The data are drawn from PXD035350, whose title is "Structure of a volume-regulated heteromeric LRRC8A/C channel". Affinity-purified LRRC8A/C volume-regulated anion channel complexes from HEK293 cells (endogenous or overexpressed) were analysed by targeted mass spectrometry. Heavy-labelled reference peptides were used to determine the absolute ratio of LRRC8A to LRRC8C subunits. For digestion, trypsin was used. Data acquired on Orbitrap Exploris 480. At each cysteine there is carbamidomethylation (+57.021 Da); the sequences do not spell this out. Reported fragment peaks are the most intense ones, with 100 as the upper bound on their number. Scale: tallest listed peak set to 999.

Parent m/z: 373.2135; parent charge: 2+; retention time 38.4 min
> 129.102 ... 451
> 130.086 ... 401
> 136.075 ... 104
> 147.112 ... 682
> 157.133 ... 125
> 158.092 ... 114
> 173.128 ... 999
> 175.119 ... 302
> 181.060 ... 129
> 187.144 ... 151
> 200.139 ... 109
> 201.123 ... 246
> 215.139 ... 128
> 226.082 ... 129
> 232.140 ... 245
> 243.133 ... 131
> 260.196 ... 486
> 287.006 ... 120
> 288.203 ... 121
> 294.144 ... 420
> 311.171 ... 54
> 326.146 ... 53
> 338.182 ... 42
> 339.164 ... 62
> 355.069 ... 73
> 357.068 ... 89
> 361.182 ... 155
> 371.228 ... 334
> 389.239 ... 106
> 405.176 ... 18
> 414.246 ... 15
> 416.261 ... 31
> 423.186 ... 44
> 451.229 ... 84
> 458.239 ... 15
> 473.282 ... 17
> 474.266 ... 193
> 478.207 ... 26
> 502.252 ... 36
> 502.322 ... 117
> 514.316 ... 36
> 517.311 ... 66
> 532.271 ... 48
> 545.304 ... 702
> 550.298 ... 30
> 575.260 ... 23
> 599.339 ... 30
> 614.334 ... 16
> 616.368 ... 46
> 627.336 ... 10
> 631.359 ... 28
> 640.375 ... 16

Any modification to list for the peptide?
No.

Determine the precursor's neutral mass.
It is 744.412 Da, since (m/z − 1.00728) × 2 gives that value.

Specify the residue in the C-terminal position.
The residue is arginine (R).

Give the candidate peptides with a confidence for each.
SLAIEGR
How sure: 0.95
Not ruled out: none close

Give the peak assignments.
158.09 -> y1-NH3 | 173.13 -> a2 | 175.12 -> y1 | 201.12 -> b2 | 232.14 -> y2 | 361.18 -> y3 | 474.27 -> y4 | 545.30 -> y5 | 640.38 -> y6-H2O

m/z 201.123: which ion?
Peak at m/z 201.123, assigned b2: the first 2 residues (SL), charge 1+.

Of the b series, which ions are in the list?
b2.